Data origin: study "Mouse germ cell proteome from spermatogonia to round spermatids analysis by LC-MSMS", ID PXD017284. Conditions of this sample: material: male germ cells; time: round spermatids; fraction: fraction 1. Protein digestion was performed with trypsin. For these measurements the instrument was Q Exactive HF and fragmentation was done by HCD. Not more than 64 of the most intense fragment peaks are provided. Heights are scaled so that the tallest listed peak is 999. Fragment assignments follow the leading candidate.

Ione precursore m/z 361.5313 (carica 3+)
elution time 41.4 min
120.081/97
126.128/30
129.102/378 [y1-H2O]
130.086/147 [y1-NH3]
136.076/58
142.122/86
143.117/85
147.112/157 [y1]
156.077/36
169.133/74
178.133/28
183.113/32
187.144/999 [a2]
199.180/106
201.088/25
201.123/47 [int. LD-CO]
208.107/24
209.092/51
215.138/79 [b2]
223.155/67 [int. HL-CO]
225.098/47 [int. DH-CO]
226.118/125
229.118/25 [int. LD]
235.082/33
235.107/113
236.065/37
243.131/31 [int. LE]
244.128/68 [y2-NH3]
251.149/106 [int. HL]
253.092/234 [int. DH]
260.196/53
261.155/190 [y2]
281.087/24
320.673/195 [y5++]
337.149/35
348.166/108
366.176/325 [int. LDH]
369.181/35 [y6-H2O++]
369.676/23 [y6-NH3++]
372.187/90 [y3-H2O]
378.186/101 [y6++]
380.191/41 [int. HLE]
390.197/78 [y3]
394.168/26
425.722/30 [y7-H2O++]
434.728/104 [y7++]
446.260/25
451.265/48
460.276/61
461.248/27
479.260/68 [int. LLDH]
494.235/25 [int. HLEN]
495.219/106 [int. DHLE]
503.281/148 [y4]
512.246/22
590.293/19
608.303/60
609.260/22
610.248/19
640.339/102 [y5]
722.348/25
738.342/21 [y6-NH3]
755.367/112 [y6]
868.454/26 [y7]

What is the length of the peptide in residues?
The peptide is 9 residues long.

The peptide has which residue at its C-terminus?
That is lysine (K).

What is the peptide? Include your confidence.
TLLDHLENK
Assignment confidence: 0.99

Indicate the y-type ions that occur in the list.
y1, y2, y3, y4, y5, y6 and y7.

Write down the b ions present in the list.
b2.